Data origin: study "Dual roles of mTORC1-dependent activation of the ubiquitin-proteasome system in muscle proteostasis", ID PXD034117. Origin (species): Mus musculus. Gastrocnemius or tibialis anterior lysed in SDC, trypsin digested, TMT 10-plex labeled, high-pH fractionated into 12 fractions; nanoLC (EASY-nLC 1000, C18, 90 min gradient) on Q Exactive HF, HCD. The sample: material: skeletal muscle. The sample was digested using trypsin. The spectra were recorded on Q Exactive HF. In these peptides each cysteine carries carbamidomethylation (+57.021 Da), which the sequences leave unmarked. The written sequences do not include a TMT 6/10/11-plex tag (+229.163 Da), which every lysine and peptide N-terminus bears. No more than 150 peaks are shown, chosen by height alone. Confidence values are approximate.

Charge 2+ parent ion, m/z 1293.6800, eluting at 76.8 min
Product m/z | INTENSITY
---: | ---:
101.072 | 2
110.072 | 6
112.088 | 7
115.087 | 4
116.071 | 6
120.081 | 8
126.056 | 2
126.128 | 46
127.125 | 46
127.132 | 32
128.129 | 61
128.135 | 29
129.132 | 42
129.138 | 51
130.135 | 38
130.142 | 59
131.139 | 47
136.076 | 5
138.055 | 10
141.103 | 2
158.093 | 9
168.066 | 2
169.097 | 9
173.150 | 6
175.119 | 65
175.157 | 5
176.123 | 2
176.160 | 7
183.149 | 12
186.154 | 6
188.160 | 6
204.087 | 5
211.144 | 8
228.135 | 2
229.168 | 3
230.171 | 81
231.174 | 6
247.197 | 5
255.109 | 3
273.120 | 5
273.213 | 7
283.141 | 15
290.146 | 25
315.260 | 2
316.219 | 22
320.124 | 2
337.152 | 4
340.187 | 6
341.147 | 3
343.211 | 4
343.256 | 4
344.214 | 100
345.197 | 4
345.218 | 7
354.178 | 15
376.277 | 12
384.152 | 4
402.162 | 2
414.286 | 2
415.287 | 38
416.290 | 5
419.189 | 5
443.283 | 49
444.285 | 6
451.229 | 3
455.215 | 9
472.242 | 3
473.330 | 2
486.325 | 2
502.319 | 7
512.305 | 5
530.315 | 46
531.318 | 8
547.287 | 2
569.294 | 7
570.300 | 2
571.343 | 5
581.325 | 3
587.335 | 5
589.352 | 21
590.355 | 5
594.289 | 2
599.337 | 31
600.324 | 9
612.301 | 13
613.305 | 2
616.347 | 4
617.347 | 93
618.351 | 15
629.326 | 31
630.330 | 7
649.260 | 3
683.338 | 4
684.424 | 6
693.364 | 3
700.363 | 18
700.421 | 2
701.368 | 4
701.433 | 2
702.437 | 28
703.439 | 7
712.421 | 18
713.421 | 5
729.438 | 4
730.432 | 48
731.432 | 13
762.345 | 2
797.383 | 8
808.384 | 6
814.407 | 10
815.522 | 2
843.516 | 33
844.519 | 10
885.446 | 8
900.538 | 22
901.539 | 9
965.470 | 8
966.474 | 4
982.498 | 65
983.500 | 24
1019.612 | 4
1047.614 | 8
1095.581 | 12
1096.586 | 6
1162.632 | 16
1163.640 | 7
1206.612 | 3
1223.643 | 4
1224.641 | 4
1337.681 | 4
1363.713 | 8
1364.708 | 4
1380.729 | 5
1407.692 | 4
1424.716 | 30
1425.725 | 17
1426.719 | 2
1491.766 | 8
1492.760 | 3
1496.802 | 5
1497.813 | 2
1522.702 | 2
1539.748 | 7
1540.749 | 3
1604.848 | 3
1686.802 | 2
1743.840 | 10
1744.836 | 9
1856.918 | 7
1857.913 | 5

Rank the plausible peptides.
NVSSILGFDSNQLPANAPIEDR
Chance of being right: 99%

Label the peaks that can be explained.
  101.072 Q immonium
  112.088 R-NH3 immonium
  120.081 F immonium
  126.128 tag reporter
  127.125 tag reporter
  127.132 tag reporter
  128.129 tag reporter
  128.135 tag reporter
  129.132 tag reporter
  129.138 tag reporter
  130.135 tag reporter
  130.142 tag reporter
  131.139 tag reporter
  141.103 int PA-CO
  158.093 y(1)-NH3
  169.097 int PA
  175.119 y(1)
  176.123 y(1) iso1
  183.149 int LP-CO
  211.144 int LP
  230.171 intact tag
  231.174 intact tag iso1
  273.120 y(2)-NH3
  283.141 int PAN
  290.146 y(2)
  316.219 a(1)
  320.124 int GFD
  340.187 int PIE
  344.214 b(1)
  345.218 b(1) iso1
  354.178 int PANA
  402.162 y(3)-NH3
  415.287 a(2)
  416.290 a(2) iso1
  419.189 y(3)
  443.283 b(2)
  444.285 b(2) iso1
  451.229 int PANAP
  455.215 int PIED
  502.319 a(3)
  512.305 b(3)-H2O
  530.315 b(3)
  531.318 b(3) iso1
  589.352 a(4)
  590.355 a(4) iso1
  599.337 b(4)-H2O
  600.324 b(4)-NH3
  612.301 y(5)-NH3
  613.305 y(5)-NH3 iso1
  617.347 b(4)
  618.351 b(4) iso1
  629.326 y(5)
  630.330 y(5) iso1
  683.338 y(6)-NH3
  700.363 y(6)
  701.368 y(6) iso1
  702.437 a(5)
  703.439 a(5) iso1
  712.421 b(5)-H2O
  713.421 b(5)-H2O iso1
  730.432 b(5)
  731.432 b(5) iso1
  797.383 y(7)-NH3
  814.407 y(7)
  815.522 a(6)
  843.516 b(6)
  844.519 b(6) iso1
  885.446 y(8)
  900.538 b(7)
  901.539 b(7) iso1
  965.470 y(9)-NH3
  966.474 y(9)-NH3 iso1
  982.498 y(9)
  983.500 y(9) iso1
  1019.612 a(8)
  1047.614 b(8)
  1095.581 y(10)
  1096.586 y(10) iso1
  1162.632 b(9)
  1163.640 b(9) iso1
  1206.612 y(11)-NH3
  1223.643 y(11)
  1224.641 y(11) iso1
  1337.681 y(12)
  1363.713 b(11)
  1364.708 b(11) iso1
  1407.692 y(13)-NH3
  1424.716 y(13)
  1425.725 y(13) iso1
  1426.719 y(13) iso2
  1491.766 b(12)
  1492.760 b(12) iso1
  1539.748 y(14)
  1540.749 y(14) iso1
  1604.848 b(13)
  1686.802 y(15)
  1743.840 y(16)
  1744.836 y(16) iso1
  1856.918 y(17)
  1857.913 y(17) iso1

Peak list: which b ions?
b1, b2, b3, b4, b5, b6, b7, b8, b9, b11, b12 and b13.

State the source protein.
[Pyruvate dehydrogenase [acetyl-transferring]]-phosphatase 1, mitochondrial (Pdp1, Q3UV70), residues 105 to 126.

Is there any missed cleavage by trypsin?
The peptide contains none.